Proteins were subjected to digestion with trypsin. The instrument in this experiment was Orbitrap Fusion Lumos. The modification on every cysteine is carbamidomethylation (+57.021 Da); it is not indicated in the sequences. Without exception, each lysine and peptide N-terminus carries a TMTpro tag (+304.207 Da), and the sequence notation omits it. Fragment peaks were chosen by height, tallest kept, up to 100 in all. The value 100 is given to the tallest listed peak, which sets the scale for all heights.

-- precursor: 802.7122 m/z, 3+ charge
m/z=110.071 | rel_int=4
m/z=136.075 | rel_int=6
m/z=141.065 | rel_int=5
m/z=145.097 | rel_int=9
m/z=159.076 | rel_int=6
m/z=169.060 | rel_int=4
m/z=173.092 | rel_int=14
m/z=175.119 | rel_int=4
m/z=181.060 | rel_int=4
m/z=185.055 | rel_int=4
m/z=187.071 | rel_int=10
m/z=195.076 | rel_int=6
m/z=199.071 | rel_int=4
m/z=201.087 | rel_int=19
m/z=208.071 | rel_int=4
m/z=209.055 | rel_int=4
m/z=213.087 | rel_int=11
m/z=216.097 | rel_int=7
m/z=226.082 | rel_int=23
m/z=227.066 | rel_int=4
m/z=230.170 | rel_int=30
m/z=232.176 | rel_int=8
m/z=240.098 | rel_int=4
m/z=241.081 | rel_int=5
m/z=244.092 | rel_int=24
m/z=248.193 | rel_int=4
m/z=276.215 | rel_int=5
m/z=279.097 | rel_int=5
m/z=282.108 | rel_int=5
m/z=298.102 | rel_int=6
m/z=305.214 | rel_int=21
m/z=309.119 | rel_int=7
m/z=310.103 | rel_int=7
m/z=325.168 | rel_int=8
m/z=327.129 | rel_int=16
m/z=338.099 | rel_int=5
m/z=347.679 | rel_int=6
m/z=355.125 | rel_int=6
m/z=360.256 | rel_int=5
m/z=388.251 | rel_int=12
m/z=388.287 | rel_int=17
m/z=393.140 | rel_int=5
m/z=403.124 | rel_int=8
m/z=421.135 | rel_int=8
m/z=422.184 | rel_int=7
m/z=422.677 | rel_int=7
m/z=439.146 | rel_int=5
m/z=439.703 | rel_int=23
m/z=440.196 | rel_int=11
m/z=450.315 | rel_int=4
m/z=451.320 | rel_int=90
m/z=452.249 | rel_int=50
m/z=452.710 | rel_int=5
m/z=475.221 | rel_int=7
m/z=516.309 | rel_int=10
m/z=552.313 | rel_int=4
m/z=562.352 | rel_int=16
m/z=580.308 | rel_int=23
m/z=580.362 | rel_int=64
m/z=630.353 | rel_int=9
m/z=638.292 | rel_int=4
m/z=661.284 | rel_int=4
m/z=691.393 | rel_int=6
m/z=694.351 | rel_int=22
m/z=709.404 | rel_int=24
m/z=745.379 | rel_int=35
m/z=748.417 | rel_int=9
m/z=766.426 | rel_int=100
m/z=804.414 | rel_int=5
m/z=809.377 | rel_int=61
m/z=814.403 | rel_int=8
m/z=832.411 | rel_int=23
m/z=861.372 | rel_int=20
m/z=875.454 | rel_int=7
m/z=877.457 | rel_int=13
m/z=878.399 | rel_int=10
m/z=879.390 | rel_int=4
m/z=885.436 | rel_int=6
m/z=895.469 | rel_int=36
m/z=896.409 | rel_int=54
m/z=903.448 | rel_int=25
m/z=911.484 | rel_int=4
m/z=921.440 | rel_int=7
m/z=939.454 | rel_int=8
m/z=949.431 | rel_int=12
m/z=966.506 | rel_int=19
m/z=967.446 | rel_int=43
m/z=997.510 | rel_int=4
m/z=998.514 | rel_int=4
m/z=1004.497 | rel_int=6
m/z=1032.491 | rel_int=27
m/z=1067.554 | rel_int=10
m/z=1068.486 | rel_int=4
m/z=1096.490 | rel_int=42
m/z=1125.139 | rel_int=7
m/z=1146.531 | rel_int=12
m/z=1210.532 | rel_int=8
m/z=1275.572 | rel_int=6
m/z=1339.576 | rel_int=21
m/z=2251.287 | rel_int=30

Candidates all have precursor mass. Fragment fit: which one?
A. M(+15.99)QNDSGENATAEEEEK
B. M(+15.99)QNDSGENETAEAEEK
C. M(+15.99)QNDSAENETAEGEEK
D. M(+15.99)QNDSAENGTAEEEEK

Final answer: C, M(+15.99)QNDSAENETAEGEEK. The matched b and y ions number 8 for A, 8 for B, 16 for C and 11 for D.

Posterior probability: 99%
Marked peaks: int SA-H2O (141.07), int TA-CO (145.10), int SA (159.08), int EG-H2O (169.06), int TA (173.09), int EG (187.07), int AE (201.09), int EN-CO (216.10), int EN-H2O (226.08), int EN (244.09), tag ion (305.21), y1 (451.32), b1 (452.25), b2-CH4SO (516.31), a2 (552.31), y2-H2O (562.35), b2 (580.31), y2 (580.36), b3-CH4SO (630.35), y3-H2O (691.39), b3 (694.35), y3 (709.40), b4-CH4SO (745.38), y4-H2O (748.42), y4 (766.43), b4 (809.38), b5-CH4SO (832.41), y5-H2O (877.46), b5-H2O (878.40), b5-NH3 (879.39), y5 (895.47), b5 (896.41), b6-CH4SO (903.45), a6 (939.45), b6-H2O (949.43), y6 (966.51), b6 (967.45), b7-CH4SO (1032.49), y7 (1067.55), b7 (1096.49), b8-CH4SO (1146.53), b8 (1210.53), b9-CH4SO (1275.57), b9 (1339.58)